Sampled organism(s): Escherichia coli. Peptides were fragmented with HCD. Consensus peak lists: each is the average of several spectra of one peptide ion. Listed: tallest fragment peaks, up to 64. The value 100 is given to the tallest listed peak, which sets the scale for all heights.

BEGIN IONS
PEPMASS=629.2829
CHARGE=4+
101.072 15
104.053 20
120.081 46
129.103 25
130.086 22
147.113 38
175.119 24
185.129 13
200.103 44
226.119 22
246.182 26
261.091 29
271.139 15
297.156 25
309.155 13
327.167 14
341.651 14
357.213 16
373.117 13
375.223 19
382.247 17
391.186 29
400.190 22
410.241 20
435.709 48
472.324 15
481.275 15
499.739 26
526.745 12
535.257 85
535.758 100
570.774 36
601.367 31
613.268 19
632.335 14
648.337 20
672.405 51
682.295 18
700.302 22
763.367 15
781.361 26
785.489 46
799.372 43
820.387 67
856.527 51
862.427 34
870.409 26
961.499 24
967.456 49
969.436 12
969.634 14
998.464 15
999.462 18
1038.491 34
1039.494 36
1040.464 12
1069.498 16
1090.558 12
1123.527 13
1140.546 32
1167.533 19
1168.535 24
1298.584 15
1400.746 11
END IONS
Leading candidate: HDVNFSVAQM[Oxidation]AMEAFGDC[Carbamidomethyl]IEVK - leaning / HDVNFSVAQMAM[Oxidation]EAFGDC[Carbamidomethyl]IEVK - doubtful
Ions assigned (top candidate):
mz,ion
101.072,imm. Q
104.053,imm. M
120.081,imm. F
129.103,y_1-H2O
130.086,y_1-NH3
147.113,y_1
200.103,int(AQ)
246.182,y_2
261.091,int(ME)
341.651,b_6-H2O^2
357.213,y_3-H2O
375.223,y_3
391.186,b_7-H2O^2
400.190,b_7^2
435.709,b_8^2
499.739,b_9^2
613.268,b_5
648.337,y_5
682.295,b_6-H2O
700.302,b_6
763.367,y_6
781.361,b_7-H2O
799.372,b_7
820.387,y_7
870.409,b_8
967.456,y_8
998.464,b_9
999.462,b_9 iso1
1038.491,y_9
1039.494,y_9 iso1
1167.533,y_10
1168.535,y_10 iso1
1298.584,y_11